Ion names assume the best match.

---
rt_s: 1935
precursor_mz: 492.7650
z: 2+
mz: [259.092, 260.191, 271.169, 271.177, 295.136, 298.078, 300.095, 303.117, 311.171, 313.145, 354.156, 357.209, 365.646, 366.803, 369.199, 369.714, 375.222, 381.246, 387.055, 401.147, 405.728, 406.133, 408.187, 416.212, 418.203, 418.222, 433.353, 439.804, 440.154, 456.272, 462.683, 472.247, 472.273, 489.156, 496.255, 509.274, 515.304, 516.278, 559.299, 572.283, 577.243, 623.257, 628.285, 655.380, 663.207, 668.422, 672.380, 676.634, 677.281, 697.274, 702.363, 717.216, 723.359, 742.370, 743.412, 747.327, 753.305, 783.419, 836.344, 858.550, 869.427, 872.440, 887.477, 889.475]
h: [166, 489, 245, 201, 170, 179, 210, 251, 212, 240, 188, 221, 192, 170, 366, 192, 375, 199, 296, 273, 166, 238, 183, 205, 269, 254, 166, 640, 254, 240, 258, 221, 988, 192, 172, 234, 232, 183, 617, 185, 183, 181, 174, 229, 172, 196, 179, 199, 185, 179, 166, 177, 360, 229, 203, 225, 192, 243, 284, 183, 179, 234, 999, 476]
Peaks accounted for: 260.191 = y2 | 295.136 = b3-H2O | 313.145 = b3 | 357.209 = y3-H2O | 375.222 = y3 | 416.212 = int. SQLS | 472.273 = y4 | 559.299 = y5 | 672.380 = y6 | 783.419 = y7-NH3 | 887.477 = y8
Top hit: PSQLSPDLK [99%]
Chemical formula: C43H73N11O15
Mass error: -13.5 ppm
Share of listed intensity explained: 28%
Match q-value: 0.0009
Precursor neutral mass: 983.515 Da
Cleavage: one end was not made by the enzyme

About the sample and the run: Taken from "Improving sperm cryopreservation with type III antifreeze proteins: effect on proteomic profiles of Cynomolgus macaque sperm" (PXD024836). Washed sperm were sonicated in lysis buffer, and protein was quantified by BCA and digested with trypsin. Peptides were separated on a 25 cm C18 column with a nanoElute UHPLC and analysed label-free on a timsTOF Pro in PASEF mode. Experimental condition: organism: Macaca fascicularis; material: sperm. Proteins were proteolysed with trypsin. Instrument of acquisition: timsTOF Pro.